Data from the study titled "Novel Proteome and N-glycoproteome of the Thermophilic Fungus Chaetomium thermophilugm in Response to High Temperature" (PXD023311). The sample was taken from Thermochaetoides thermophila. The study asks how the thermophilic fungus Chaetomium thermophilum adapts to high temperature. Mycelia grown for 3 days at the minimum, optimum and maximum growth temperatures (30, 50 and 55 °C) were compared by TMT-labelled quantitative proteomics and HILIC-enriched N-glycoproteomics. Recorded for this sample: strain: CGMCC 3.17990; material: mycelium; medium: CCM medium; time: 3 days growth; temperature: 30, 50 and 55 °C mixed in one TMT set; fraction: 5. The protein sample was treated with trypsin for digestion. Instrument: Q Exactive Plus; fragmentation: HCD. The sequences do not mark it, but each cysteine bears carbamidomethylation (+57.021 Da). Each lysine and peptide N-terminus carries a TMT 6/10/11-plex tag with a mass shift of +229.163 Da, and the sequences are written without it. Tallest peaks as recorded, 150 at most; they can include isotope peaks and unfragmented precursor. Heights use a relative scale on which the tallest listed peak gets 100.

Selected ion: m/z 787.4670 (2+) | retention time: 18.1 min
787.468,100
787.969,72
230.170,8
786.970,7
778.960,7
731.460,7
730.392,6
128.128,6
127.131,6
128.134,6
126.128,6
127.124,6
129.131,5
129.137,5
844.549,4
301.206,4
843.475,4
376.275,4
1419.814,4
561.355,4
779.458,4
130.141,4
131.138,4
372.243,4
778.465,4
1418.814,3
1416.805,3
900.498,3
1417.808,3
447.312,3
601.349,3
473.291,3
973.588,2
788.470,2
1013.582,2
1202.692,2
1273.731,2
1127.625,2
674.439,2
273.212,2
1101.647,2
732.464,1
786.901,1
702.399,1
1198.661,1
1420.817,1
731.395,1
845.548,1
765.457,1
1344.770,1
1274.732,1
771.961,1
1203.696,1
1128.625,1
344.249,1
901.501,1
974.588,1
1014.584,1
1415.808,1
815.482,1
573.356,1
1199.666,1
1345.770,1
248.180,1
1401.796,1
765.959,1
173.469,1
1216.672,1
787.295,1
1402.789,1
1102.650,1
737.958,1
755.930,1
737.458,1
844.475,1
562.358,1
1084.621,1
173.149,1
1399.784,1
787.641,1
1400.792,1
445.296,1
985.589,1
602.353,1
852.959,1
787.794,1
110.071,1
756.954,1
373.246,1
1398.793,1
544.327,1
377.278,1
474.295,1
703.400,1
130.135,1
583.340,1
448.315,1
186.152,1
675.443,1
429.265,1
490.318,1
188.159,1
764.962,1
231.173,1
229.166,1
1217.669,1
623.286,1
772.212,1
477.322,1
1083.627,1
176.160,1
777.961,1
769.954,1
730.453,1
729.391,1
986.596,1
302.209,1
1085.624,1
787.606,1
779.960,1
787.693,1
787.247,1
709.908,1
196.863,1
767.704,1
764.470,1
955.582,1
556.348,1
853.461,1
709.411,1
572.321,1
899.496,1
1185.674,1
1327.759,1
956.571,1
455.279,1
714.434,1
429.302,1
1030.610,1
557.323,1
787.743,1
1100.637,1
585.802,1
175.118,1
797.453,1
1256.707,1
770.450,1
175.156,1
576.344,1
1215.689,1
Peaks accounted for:
376.275 y1
447.312 y2
561.355 y3
674.439 y4
731.460 y5
844.549 y6
973.588 y7
1101.647 y8
1202.692 y9
1273.731 y10
301.206 b1
372.243 b2
473.291 b3
601.349 b4
730.392 b5
843.475 b6
900.498 b7
1013.582 b8
1127.625 b9
1198.661 b10
429.302 y2-H2O
544.327 y3-NH3
714.434 y5-NH3
955.582 y7-H2O
1083.627 y8-H2O
1084.621 y8-NH3
1185.674 y9-NH3
1256.707 y10-NH3
455.279 b3-H2O
583.340 b4-H2O
273.212 a1
344.249 a2
445.296 a3
573.356 a4
702.399 a5
815.482 a6
985.589 a8
778.465 parent-H2O 2+
778.960 parent-NH3 2+
787.468 parent 2+
230.170 intact tag
126.128 tag reporter
127.124 tag reporter
127.131 tag reporter
128.128 tag reporter
128.134 tag reporter
129.131 tag reporter
129.137 tag reporter
130.135 tag reporter
130.141 tag reporter
131.138 tag reporter
231.173 intact tag isotope
302.209 b1 isotope
373.246 b2 isotope
377.278 y1 isotope
448.315 y2 isotope
474.295 b3 isotope
562.358 y3 isotope
602.353 b4 isotope
675.443 y4 isotope
703.400 a5 isotope
731.395 b5 isotope
732.464 y5 isotope
779.458 parent-NH3 2+ isotope
779.960 parent-NH3 2+ 2nd isotope
844.475 b6 isotope
845.548 y6 isotope
901.501 b7 isotope
974.588 y7 isotope
986.596 a8 isotope
1014.584 b8 isotope
1085.624 y8-NH3 isotope
1102.650 y8 isotope
1128.625 b9 isotope
1199.666 b10 isotope
1203.696 y9 isotope
1274.732 y10 isotope
Rank 1: AATQELGLNAK
ID confidence: almost certain, 99%
Modifications: only the fixed ones
Chemical formula: C63[13C]8H122N16[15N]2O21
Calculated mass: 1572.9241 Da
Mass error: -3.0 ppm
Bonds covered: 10 of 10
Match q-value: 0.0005
Protein: ATP citrate synthase (CTHT_0015970, G0S248)
Taxon: Chaetomium thermophilum
Precursor neutral mass: 1572.919 Da
Order not fixed by the main ion series: none